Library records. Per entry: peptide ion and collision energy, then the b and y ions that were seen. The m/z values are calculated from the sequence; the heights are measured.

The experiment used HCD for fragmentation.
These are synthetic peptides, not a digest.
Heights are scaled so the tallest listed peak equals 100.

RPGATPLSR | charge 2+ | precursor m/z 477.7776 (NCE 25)
175.119	45	y1
254.161	13	b2
262.151	3	y2
290.664	4	b6^2
382.220	3	b4
390.722	4	b8^2
399.727	14	y8^2
472.288	6	y4
483.267	17	b5
693.404	27	b7
701.394	13	y7
780.436	32	b8
798.447	100	y8

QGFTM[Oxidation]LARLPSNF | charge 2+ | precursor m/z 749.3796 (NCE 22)
166.086	3	y1
186.087	3	b2
280.129	11	y2
333.156	10	b3
367.161	2	y3
434.203	3	b4
461.234	1	b8^2
464.214	100	y4
517.776	4	b9^2
532.781	2	y9^2
566.303	6	b10^2
577.298	26	y5
581.239	3	b5
583.305	4	y10^2
609.819	6	b11^2
656.840	5	y11^2
666.840	26	b12^2
685.350	2	y12^2
694.323	6	b6
733.399	31	y6
765.360	9	b7
804.436	24	y7
917.520	14	y8
921.461	16	b8
1034.545	58	b9
1064.556	8	y9
1165.603	12	y10
1218.630	4	b11
1312.672	2	y11

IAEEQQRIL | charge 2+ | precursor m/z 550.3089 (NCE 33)
132.102	5	y1
185.128	52	b2
245.186	4	y2
314.171	10	b3
329.206	1	y5^2
393.727	1	y6^2
401.287	16	y3
428.220	8	b7^2
443.214	3	b4
458.248	1	y7^2
484.762	1	b8^2
493.767	3	y8^2
529.346	27	y4
571.272	1	b5
657.404	41	y5
699.331	1	b6
786.447	55	y6
855.432	13	b7
915.489	100	y7
968.516	5	b8
986.527	95	y8

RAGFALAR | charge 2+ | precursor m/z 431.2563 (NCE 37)
175.119	100	y1
228.146	2	b2
246.156	8	y2
285.167	4	b3
359.240	6	y3
430.277	14	y4
432.235	18	b4
503.272	70	b5
577.346	7	y5
616.357	41	b6
634.367	42	y6
687.394	12	b7
705.404	58	y7

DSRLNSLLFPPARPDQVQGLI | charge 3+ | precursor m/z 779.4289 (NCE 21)
132.102	6	y1
245.186	8	y2
302.207	9	y3
430.266	7	y4
450.251	5	b8^2
523.785	25	b9^2
572.311	7	b10^2
645.862	31	y12^2
899.495	13	b8
954.010	26	b17^2
1018.040	30	b18^2
1046.550	100	b19^2
1046.563	100	b9
1103.092	13	b20^2
1290.716	7	y12

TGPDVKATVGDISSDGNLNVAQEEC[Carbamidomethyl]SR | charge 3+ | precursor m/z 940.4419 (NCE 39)
159.076	9	b2
175.119	33	y1
256.129	4	b3
262.151	13	y2
371.156	24	b4
422.182	25	y3
470.225	20	b5
521.264	6	b11^2
551.224	33	y4
669.357	19	b7
680.267	31	y5
770.404	11	b8
808.325	36	y6
869.473	12	b9
879.362	100	y7
926.494	5	b10
978.431	33	y8
1041.521	30	b11
1092.474	50	y9
1154.605	7	b12
1205.558	14	y10
1376.622	8	y12

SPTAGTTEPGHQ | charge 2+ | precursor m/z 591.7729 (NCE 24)
147.076	13	y1
185.092	31	b2
284.135	8	y2
286.140	25	b3
341.157	3	y3
357.177	45	b4
385.177	1	y7^2
413.688	1	y8^2
414.198	22	b5
438.210	100	y4
449.207	2	y9^2
499.731	33	y10^2
515.246	17	b6
518.738	35	b11^2
548.257	52	y11^2
567.252	17	y5
616.294	7	b7
668.300	31	y6
745.336	26	b8
769.348	23	y7
826.369	73	y8
842.389	1	b9
897.406	30	y9
899.411	2	b10
998.454	25	y10
1036.469	6	b11